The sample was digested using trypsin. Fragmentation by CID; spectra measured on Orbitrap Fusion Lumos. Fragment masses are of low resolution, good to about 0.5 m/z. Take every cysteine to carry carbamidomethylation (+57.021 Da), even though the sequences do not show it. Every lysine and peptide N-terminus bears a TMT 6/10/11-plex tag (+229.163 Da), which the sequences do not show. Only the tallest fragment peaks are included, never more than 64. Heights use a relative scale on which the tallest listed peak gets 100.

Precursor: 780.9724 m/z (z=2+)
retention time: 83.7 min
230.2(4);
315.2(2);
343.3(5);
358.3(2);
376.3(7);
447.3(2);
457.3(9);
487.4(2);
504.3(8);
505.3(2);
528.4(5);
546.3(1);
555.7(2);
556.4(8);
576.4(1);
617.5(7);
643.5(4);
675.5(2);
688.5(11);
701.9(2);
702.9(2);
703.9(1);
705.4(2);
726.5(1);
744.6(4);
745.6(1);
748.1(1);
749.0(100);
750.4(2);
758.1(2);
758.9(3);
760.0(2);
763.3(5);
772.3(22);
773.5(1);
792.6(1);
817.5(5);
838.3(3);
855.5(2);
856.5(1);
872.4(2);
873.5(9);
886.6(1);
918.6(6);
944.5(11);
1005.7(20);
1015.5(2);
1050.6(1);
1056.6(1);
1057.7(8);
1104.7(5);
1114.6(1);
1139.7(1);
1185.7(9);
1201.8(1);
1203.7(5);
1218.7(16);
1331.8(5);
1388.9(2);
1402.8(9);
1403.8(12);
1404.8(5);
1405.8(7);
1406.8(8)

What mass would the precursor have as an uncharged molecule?
The value is 1559.930 Da, the product of (m/z − 1.00728) and 2.

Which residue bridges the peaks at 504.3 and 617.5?
The separation is 113.2, consistent with leucine or isoleucine (L/I) at residue mass 113.1.

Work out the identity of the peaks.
{"y1": 376.3, "y2": 504.3, "y3": 617.5, "y4": 688.5, "y5": 817.5, "y6": 918.6, "y7": 1005.7, "y8": 1104.7, "y9": 1218.7, "b1": 343.3, "b2": 457.3, "b3": 556.4, "b4": 643.5, "b5": 744.6, "b6": 873.5, "b7": 944.5, "b8": 1057.7, "b9": 1185.7, "b5-H2O": 726.5, "b6-H2O": 855.5, "a1": 315.2, "a3": 528.4, "parent-H2O^2+": 772.3, "y2 iso1": 505.3, "b5 iso1": 745.6}

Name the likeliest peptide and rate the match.
LNVSTEALQK (99%)

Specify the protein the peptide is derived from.
Breast cancer type 2 susceptibility protein (BRCA2, P51587), residues 1227 to 1236.

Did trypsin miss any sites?
Missed sites: 0.

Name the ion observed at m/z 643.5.
m/z 643.5 corresponds to b4, i.e. the first 4 residues (LNVS), charge 1+.

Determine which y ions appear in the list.
y1, y2, y3, y4, y5, y6, y7, y8 and y9.